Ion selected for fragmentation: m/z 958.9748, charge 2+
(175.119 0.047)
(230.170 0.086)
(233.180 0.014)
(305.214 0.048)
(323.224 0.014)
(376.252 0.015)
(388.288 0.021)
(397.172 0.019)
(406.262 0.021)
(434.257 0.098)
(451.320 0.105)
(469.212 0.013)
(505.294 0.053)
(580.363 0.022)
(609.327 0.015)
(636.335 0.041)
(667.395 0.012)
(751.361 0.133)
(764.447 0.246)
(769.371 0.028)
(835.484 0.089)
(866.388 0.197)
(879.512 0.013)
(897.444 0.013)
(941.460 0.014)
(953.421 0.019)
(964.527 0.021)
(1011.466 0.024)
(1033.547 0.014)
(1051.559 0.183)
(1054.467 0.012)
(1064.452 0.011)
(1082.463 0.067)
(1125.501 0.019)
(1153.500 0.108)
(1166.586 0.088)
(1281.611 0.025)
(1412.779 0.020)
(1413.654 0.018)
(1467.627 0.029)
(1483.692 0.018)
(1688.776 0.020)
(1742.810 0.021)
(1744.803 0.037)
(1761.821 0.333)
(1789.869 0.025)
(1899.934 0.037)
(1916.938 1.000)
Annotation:
* 1916.94 = parent
* 764.45 = y4
* 866.39 = b5
* 1051.56 = y7
* 751.36 = b4
* 1153.50 = b8
* 451.32 = y1
* 434.26 = b1
* 835.48 = y5
* 1166.59 = y8
* 1082.46 = b7
* 505.29 = b2
* 305.21 = tag ion
* 636.34 = b3
* 1281.61 = y9
* 580.36 = y2
* 406.26 = a1
* 964.53 = y6
* 1125.50 = a8
* 953.42 = b6
* 1483.69 = y11
* 1033.55 = y7-H2O
* 1054.47 = a7
* 667.40 = y3
* 1064.45 = b7-H2O
Plausible peptides:
#1 (tmtpro)-EAMDN(deam)SEAPSEK(tmtpro), 0.99
Calculated mass: 1915.9330 Da | Mass error: +1.1 ppm | Bonds covered: 11 of 11 | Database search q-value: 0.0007 | Precursor neutral mass: 1915.935 Da | Order taken from the database: none

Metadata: The analysed material came from Python bivittatus. Experimental condition: material: heart ventricle tissue; mixed: pooled feeding timepoints (TMT multiplex). Enzyme: trypsin. Note that the instrument was Q Exactive HF-X. Peaks come from MaxQuant's processed lists, in which most multiply charged fragments are given as 1+.